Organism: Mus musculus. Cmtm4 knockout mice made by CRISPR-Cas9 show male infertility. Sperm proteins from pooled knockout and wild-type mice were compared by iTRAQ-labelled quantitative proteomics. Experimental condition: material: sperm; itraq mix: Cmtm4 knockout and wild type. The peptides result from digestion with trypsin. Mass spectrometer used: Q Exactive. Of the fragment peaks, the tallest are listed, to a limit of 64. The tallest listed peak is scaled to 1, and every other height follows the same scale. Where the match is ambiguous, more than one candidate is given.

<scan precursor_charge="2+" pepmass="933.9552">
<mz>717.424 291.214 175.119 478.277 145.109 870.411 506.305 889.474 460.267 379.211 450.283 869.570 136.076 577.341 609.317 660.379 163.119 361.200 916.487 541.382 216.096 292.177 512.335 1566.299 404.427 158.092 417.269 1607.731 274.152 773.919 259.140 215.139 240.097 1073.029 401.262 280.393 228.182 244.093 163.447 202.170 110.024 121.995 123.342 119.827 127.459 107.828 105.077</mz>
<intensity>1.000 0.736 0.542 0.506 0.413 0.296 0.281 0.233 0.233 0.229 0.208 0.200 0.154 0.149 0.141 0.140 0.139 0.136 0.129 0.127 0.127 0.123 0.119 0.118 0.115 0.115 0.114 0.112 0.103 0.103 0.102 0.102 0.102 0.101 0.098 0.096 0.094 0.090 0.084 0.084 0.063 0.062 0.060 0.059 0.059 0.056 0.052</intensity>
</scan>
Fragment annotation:
y1	291.214
b3	478.277
whole tag	145.109
y3	506.305
b3-H2O	460.267
b2	379.211
a3	450.283
immonium Y	136.076
y4	577.341
b4	609.317
y5-CH4SO	660.379
b2-H2O	361.200
b1	292.177
y2-H2O	401.262
Peptide: (itraq4)-FSVMYNEQM(ox)ASQK(itraq4) (98%)
PTMs: an iTRAQ 4-plex tag on the N-terminus, oxidation on M9 and an iTRAQ 4-plex tag on K13; Formula: C75[13C]6H127N19[15N]2O25S2; Backbone bonds with an ion: 7 of 12; From protein: UbiE1 (Tmt1a, Q1XG79); Position in protein: 43-55; Protein's organism: Mus musculus